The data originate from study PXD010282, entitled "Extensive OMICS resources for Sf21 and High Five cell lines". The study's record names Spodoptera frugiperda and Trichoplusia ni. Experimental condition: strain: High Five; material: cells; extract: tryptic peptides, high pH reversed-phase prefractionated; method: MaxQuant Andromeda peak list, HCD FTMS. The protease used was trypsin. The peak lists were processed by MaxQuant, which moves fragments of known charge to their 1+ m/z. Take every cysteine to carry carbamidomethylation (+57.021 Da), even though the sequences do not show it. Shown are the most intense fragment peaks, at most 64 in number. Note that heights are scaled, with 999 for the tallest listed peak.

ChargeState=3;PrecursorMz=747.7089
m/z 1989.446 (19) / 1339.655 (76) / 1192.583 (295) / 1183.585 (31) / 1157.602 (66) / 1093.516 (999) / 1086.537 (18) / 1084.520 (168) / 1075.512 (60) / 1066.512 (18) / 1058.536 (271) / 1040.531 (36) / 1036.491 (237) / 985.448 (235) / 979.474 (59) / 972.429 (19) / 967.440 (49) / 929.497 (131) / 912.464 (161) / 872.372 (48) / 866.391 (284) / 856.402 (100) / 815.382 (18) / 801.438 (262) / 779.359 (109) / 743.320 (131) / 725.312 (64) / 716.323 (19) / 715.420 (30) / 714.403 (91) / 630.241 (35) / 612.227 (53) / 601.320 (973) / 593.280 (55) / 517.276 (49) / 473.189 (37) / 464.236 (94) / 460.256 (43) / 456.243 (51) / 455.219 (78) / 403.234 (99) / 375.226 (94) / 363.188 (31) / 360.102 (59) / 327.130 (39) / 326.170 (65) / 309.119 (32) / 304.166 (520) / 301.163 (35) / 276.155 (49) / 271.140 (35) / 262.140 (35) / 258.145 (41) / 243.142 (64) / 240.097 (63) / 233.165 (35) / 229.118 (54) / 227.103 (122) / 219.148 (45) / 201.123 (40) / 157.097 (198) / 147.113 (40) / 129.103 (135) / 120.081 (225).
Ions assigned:
147.113,y1 +K
276.155,y2 +E
375.226,y3 +V
601.320,y5 +PE
301.163,y5^2
714.403,y6 +I
801.438,y7 +S
929.497,y8 +Q
1058.536,y9 +E
1157.602,y10 +V
271.140,b4
630.241,b7 +DDE
743.320,b8 +I
856.402,b9 +I
985.448,b10 +E
1084.520,b11 +V
1183.585,b12 +V
129.103,y1-18
258.145,y2-18
912.464,y8-17
456.243,y8-18^2
1040.531,y9-18
612.227,b7-18
725.312,b8-18
967.440,b10-18
1066.512,b11-18
157.097,internal GV
201.123,internal SI
227.103,internal PE
229.118,internal EV
326.170,internal PEV
360.102,internal DDE
473.189,internal DDEI
Top hit: GGGVDDEIIEVVEQSIPEVEK
Match confidence: 99%
Modified residues: none; Formula: C96H157N23O38; Precursor error: -0.5 ppm; Share of listed intensity explained: 51%; Bond coverage: 14 of 20; From protein: Uridine diphosphate glucose pyrophosphatase NUDT14 (LOC113492468, A0A7E5VBQ4); Protein's organism: Trichoplusia ni; Order taken from the database: G1-V4, D5-E7, P17-E18